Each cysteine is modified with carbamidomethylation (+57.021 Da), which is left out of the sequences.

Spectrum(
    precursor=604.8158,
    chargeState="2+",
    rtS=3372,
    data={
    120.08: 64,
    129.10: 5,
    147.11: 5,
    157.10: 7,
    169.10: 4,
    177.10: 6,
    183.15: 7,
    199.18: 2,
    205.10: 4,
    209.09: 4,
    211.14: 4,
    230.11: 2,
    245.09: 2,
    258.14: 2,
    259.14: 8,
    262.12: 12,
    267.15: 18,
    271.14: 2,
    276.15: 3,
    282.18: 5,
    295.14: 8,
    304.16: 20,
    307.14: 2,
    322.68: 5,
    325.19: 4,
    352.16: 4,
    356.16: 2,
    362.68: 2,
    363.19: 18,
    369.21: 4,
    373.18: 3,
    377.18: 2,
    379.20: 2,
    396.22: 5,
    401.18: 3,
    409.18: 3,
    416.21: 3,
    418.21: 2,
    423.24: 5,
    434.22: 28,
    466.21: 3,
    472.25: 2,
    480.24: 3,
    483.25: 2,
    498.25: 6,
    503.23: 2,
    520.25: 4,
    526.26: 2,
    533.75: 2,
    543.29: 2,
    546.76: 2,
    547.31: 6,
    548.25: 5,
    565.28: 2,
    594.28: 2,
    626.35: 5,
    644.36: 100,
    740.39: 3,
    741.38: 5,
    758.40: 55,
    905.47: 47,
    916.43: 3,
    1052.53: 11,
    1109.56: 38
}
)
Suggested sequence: VGFFNPIASEK - very strong, 99%
PTMs: none
Error: -5.5 ppm
Cleavages seen: 10 of 10
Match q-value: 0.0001
Measured neutral mass: 1207.617 Da
Residues the ladder does not order: none
Ions assigned: 147.11 y1, 276.15 y2, 363.19 y3, 434.22 y4, 547.31 y5, 644.36 y6, 322.68 y6(2+), 758.40 y7, 905.47 y8, 1052.53 y9, 1109.56 y10, 157.10 b2, 304.16 b3, 565.28 b5, 258.14 y2-18, 416.21 y4-18, 626.35 y6-18, 740.39 y7-18, 741.38 y7-17, 546.76 y10-17(2+), 548.25 b5-17, 129.10 a2, 177.10 internal GF-28, 183.15 internal PI-28, 205.10 internal GF, 211.14 internal PI, 262.12 internal FN, 267.15 internal FF-28, 282.18 internal PIA, 295.14 internal FF, 325.19 internal NPI, 352.16 internal GFF, 369.21 internal PIAS, 396.22 internal NPIA, 409.18 internal FFN, 466.21 internal GFFN, 472.25 internal FNPI, 498.25 internal PIASE, 120.08 imm. F

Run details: The sample was digested using trypsin. Spectra were acquired by HCD fragmentation; the instrument was Orbitrap Fusion Lumos.